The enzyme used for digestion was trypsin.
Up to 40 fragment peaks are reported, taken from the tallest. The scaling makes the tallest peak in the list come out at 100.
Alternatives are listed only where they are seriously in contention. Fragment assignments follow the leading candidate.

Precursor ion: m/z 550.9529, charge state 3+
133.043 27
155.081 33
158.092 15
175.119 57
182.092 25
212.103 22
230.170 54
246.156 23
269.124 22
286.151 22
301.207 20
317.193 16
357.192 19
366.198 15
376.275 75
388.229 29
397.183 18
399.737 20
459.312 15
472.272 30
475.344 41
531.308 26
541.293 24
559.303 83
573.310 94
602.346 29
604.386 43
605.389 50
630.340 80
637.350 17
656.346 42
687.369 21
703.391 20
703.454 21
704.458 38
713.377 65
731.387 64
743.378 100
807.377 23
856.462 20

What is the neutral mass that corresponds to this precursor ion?
The calculation (m/z − 1.00728) × 3 returns 1649.837 Da.

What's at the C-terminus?
It is arginine (R).

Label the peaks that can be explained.
175.119 [y1], 246.156 [y2], 317.193 [y3], 388.229 [y4], 573.310 [y6], 807.377 [y8], 301.207 [b1], 472.272 [b4], 559.303 [b5], 630.340 [b6], 731.387 [b7], 158.092 [y1-NH3], 656.346 [y7-CH4SO], 743.378 [y8-CH4SO], 856.462 [y9-CH4SO], 541.293 [b5-H2O], 713.377 [b7-H2O], 531.308 [a5], 602.346 [a6], 703.391 [a7], 230.170 [cleaved tag]

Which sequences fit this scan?
(+229.16)-AGGGSATLSM(+15.99)GQAAAR
Probability correct: 99%

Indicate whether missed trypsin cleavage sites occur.
No, none.

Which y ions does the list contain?
y1, y2, y3, y4, y6 and y8.